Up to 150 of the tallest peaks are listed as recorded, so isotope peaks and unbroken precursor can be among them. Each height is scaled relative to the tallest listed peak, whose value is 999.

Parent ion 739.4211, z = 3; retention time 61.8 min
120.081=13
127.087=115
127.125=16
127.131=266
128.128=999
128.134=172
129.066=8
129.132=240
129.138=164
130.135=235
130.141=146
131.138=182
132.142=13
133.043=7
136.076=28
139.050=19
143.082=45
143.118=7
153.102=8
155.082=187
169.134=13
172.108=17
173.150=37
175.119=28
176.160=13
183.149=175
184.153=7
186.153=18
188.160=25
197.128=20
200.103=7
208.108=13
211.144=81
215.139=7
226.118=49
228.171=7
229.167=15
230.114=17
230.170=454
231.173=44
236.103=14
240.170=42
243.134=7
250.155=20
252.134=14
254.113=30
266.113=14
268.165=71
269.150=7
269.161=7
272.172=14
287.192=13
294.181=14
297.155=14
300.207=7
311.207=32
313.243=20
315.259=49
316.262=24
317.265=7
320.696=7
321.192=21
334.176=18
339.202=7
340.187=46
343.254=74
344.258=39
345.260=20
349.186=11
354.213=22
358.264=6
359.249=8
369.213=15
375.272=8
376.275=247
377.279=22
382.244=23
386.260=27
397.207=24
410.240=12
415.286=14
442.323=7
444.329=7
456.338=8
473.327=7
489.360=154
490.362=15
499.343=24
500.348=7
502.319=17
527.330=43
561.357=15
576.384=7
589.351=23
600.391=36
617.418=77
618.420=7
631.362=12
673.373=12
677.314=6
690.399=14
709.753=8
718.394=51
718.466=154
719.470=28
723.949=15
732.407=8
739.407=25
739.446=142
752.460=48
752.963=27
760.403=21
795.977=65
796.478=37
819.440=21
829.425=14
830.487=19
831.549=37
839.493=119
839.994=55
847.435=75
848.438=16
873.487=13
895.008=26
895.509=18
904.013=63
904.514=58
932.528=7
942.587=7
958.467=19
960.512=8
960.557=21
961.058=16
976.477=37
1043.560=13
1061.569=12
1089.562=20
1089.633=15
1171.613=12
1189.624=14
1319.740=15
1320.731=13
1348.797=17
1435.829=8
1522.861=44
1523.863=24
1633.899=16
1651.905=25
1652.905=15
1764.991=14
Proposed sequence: AAGPLESSGK[TMT6plex]EEITQLK[TMT6plex]
Confidence: secure
Modifications: a TMT 6/10/11-plex tag on K10 and a TMT 6/10/11-plex tag on K17 | Formula: C91[13C]8H168N22[15N]2O32 | Calculated mass: 2215.2466 Da | Matched intensity: 67% | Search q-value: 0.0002 | Taxon: Mus musculus | Precursor neutral mass: 2215.241 Da
Assigned peaks:
mz,ion
128.13,reporter
230.17,tag ion
127.13,reporter
376.28,y1
129.13,reporter
130.14,reporter
131.14,reporter
128.13,reporter
129.14,reporter
489.36,y2
718.47,y4
130.14,reporter
839.49,y11(2+)
617.42,y3
268.17,internal GPL
795.98,y10(2+)
904.01,y12(2+)
904.51,y12(2+)+i
839.99,y11(2+)+i
226.12,internal AGP
752.46,y9(2+)
340.19,internal PLE
143.08,b2
231.17,tag ion+i
796.48,y10(2+)+i
831.55,y5
600.39,y3-NH3
719.47,y4+i
752.96,y9(2+)+i
895.01,y12-H2O(2+)
397.21,internal GPLE
589.35,internal SSGK[TMT6plex]
382.24,a5
377.28,y1+i
960.56,y13(2+)
830.49,y11-H2O(2+)
895.51,y12-H2O(2+)+i
172.11,a3
502.32,internal SGK[TMT6plex]
961.06,y13(2+)+i
127.13,reporter
1089.63,y7
723.95,y8(2+)
490.36,y2+i
297.16,b4
132.14,reporter+i
673.37,internal GK[TMT6plex]EE
631.36,internal SGK[TMT6plex]E
410.24,b5
359.25,y1-NH3
942.59,y6-H2O
200.10,b3
339.20,internal AGPL
269.16,a4
618.42,y3+i
358.26,y1-H2O

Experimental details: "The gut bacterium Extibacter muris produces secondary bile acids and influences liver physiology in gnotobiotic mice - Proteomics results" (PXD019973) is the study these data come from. The sample derives from Mus musculus. Sample details: material: liver. Peptides were produced with trypsin as the protease. Acquisition instrument: Q Exactive HF.